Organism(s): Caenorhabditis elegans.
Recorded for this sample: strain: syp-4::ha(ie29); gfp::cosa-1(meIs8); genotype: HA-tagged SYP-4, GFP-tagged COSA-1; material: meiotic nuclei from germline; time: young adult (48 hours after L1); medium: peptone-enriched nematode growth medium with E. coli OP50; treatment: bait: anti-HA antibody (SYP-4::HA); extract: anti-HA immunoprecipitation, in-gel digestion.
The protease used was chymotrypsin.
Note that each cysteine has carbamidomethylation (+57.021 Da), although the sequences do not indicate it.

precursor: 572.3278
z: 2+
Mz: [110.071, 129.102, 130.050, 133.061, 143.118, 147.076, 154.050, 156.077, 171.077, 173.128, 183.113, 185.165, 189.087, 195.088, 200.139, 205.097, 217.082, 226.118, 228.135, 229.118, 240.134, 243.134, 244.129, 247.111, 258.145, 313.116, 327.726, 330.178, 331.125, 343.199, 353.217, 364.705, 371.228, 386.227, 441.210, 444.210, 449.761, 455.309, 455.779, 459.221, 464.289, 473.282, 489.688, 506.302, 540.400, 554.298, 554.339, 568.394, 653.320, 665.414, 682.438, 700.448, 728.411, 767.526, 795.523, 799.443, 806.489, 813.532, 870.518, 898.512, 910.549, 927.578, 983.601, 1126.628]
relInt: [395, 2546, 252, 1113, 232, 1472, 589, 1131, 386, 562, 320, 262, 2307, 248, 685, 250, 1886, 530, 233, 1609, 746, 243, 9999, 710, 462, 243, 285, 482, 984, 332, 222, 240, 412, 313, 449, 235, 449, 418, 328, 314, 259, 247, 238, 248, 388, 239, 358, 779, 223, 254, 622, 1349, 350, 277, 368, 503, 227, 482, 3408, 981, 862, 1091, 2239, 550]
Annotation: y1 (133.061) | a2 (189.087) | b2 (217.082) | y2-H2O (228.135) | y2-NH3 (229.118) | b3-H2O (313.116) | b3 (331.125) | b6²⁺ (364.705) | b4 (444.210) | b8²⁺ (449.761) | int. KRAV (455.309) | y8-NH3²⁺ (455.779) | y8²⁺ (464.289) | b9²⁺ (506.302) | b5-H2O (554.298) | y6 (700.448) | b6 (728.411) | b7 (799.443) | y7 (813.532) | a8 (870.518) | b8 (898.512) | y8-NH3 (910.549) | y8 (927.578)
Putative IDs:
  SENIKRAVIN (prob. 0.99)
Modifications: none
Chemical formula: C48H86N16O16
Theoretical neutral mass: 1142.6408 Da
Precursor error: +0.2 ppm
Intensity explained: 39%
Bonds covered: 7 of 9
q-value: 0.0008
Protein's organism: Caenorhabditis elegans
Specificity: one end was not made by the enzyme